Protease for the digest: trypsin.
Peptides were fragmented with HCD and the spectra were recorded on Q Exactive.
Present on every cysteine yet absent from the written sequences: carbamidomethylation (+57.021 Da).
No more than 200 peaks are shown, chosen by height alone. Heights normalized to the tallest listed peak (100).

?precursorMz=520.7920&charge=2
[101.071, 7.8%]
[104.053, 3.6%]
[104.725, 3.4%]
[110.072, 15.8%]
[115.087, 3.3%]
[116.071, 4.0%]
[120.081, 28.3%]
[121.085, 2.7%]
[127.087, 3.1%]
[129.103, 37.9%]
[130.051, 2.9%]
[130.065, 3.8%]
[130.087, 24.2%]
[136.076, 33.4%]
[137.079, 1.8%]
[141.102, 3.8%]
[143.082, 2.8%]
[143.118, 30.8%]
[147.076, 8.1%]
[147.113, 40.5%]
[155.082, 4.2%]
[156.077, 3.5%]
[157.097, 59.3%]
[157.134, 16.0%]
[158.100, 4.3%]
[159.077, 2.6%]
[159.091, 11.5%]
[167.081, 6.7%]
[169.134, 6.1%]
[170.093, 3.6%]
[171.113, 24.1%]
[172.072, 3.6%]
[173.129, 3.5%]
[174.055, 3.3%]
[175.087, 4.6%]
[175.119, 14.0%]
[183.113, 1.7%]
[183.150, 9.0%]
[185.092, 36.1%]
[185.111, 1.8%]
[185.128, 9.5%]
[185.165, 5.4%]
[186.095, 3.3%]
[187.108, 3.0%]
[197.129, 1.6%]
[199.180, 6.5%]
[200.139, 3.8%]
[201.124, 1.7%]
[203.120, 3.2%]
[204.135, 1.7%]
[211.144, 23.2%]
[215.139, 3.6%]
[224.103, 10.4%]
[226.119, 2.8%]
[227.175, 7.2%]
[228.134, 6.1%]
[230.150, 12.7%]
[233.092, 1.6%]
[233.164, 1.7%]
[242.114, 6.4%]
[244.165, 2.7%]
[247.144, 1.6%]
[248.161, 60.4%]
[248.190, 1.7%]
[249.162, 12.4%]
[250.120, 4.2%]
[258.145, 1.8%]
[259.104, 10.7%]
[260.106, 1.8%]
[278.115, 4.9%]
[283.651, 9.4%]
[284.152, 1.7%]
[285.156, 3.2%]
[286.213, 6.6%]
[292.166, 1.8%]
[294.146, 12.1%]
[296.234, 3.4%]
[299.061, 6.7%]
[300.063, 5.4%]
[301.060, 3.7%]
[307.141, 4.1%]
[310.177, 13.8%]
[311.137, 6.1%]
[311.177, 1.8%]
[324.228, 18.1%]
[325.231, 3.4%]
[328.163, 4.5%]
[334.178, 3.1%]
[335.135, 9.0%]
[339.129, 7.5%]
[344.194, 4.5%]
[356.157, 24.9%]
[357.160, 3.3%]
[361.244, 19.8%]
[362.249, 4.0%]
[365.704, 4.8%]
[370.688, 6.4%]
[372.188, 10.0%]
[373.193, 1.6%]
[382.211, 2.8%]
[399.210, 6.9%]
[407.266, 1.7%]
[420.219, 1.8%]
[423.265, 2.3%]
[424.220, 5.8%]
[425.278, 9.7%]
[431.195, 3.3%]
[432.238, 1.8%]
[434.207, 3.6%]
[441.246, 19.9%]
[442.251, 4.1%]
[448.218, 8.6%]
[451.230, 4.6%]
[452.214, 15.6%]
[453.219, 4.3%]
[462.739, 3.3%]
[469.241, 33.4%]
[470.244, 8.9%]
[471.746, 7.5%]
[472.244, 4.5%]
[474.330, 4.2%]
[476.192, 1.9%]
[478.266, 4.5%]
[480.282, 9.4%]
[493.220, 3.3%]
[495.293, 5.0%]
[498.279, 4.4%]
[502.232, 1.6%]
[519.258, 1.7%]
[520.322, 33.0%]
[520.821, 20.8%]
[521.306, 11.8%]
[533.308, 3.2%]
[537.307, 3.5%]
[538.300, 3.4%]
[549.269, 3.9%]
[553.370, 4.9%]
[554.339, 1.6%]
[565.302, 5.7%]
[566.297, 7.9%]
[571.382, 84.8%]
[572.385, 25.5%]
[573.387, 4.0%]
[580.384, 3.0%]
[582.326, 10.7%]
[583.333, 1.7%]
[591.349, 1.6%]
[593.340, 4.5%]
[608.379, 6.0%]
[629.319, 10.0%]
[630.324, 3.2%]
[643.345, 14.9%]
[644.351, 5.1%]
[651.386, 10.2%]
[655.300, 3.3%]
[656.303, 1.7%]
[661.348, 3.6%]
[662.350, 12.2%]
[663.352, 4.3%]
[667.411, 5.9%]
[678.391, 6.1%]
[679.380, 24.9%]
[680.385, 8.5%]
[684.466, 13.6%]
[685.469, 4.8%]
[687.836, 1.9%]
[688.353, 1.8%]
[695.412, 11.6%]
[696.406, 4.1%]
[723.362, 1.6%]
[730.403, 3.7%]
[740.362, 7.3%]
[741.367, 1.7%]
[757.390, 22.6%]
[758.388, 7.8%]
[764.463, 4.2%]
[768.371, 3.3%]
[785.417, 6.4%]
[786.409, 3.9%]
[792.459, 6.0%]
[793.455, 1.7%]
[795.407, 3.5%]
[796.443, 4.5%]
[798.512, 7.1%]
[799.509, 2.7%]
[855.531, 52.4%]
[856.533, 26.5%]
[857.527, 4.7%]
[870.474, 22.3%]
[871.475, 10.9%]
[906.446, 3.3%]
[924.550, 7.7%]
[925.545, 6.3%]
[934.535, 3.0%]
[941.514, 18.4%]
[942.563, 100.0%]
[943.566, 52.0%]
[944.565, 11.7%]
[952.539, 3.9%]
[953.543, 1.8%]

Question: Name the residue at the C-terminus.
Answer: Lysine (K)

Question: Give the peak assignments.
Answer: 147.113 y1, 129.103 y1-H2O, 136.076 imm. Y, 143.118 a2, 130.087 y1-NH3, 171.113 b2, 757.390 y6, 870.474 y7, 941.514 y8, 643.345 y5, 310.177 y2, 871.475 y7 iso1, 480.282 y4, 758.388 y6 iso1, 740.362 y6-NH3, 370.688 y6-NH3++, 644.351 y5 iso1, 423.265 y3, 311.177 y2 iso1, 292.166 y2-H2O, 137.079 imm. Y iso1, 741.367 y6-NH3 iso1

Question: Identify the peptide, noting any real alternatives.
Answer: VALNYGIYK - very high, 99%

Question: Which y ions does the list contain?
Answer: y1, y2, y3, y4, y5, y6, y7 and y8.